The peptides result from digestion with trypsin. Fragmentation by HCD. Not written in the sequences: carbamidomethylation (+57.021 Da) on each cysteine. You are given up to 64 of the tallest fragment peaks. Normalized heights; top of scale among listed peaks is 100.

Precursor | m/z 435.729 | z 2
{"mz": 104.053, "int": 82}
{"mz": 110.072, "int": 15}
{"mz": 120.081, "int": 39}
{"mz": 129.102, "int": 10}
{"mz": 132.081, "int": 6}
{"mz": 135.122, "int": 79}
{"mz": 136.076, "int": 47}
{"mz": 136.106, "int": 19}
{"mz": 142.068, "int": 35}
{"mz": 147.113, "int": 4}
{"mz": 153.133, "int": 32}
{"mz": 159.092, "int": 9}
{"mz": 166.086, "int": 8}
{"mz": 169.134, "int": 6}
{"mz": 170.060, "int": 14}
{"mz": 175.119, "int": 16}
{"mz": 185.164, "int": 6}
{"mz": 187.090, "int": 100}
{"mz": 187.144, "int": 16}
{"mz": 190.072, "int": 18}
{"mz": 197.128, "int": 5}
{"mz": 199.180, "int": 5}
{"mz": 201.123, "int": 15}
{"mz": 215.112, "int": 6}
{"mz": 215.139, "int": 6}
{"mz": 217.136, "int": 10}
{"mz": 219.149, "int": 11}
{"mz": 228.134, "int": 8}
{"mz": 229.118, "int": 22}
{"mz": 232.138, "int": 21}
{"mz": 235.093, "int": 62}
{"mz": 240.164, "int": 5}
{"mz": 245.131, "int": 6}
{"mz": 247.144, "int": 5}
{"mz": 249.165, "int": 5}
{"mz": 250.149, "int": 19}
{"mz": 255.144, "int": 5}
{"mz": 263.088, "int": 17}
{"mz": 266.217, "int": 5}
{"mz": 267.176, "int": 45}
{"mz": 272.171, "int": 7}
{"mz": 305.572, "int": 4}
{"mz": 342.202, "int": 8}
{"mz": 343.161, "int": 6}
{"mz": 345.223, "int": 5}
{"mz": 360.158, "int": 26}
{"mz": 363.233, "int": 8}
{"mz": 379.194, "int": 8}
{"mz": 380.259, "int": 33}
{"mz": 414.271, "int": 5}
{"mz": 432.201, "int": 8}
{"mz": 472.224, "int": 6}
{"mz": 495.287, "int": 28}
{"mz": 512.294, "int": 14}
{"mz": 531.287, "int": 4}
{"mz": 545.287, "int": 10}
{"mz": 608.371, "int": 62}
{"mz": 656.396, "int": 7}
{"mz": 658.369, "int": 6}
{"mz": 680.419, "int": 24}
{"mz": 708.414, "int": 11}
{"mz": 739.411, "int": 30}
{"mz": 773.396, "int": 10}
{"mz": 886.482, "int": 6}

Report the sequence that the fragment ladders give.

Precursor at m/z 435.729 and 2+, hence neutral mass 869.443 Da.

y ladder as read from the C-terminus, with water plus a proton (19.018) as the base:
y1 153.133: +134.115 = K(+6.02)
y2 267.176: +114.043 = N
y3 380.259: +113.083 = L/I
y4 495.287: +115.028 = D
y5 608.371: +113.084 = L/I
y6 739.411: +131.040 = M
Last y ion to whole peptide (MH+): 131.04 = M

Peptide matched to the spectrum: MMLDLNK(+6.02), computed mass 869.445 Da. Telling L from I takes more than these masses.

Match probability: 99%
Labelled peaks: 153.133 y1 | 267.176 y2 | 380.259 y3 | 495.287 y4 | 608.371 y5 | 739.411 y6 | 263.088 b2 | 135.122 y1-18 | 136.106 y1-17 | 249.165 y2-18 | 250.149 y2-17 | 363.233 y3-17 | 235.093 a2 | 342.202 internal-LDL | 343.161 internal-DLN | 360.158 internal-MLD | 104.053 imm(M)